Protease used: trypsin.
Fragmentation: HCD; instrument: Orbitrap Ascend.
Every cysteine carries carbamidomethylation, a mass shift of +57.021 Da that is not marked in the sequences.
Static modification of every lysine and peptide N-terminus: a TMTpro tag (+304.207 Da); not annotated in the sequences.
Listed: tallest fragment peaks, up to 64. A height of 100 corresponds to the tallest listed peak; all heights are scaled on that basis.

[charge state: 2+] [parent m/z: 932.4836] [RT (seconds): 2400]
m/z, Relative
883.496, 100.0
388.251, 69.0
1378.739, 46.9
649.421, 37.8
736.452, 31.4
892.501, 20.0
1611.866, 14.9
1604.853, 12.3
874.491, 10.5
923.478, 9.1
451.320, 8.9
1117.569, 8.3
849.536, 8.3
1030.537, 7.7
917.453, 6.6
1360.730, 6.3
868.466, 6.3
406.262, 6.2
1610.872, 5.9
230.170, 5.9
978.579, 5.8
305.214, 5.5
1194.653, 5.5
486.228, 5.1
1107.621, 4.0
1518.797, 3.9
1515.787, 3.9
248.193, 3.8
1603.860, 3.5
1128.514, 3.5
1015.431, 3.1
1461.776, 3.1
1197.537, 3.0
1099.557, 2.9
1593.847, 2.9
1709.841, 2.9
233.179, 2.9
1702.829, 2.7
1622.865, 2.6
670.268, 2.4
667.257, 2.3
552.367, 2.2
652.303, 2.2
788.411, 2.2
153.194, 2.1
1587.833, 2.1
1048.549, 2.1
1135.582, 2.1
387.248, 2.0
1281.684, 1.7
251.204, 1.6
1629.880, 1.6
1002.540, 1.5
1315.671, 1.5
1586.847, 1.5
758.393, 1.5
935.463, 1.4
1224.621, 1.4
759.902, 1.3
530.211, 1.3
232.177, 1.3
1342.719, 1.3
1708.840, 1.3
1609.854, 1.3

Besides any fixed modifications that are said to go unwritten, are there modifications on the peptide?
Yes. To be listed: phosphorylation on T1.

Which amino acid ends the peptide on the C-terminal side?
The residue is lysine (K).

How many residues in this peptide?
Residues: 11.

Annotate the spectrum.
- 451.320: y1
- 552.367: y2
- 649.421: y3
- 736.452: y4
- 849.536: y5
- 978.579: y6
- 1107.621: y7
- 1194.653: y8
- 1281.684: y9
- 1378.739: y10
- 486.228: b1
- 1015.431: b6
- 1128.514: b7
- 1360.730: y10-H2O
- 652.303: b3-H2O
- 788.411: b5-H3PO4
- 917.453: b6-H3PO4
- 1030.537: b7-H3PO4
- 1117.569: b8-H3PO4
- 1197.537: b8-H2O
- 1315.671: b10-H3PO4
- 883.496: parent-H3PO4 2+
- 923.478: parent-H2O 2+
- 530.211: int PSSEE
- 305.214: cleaved tag

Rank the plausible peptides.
{"T[Phospho]PSSEEISPTK": "confident"}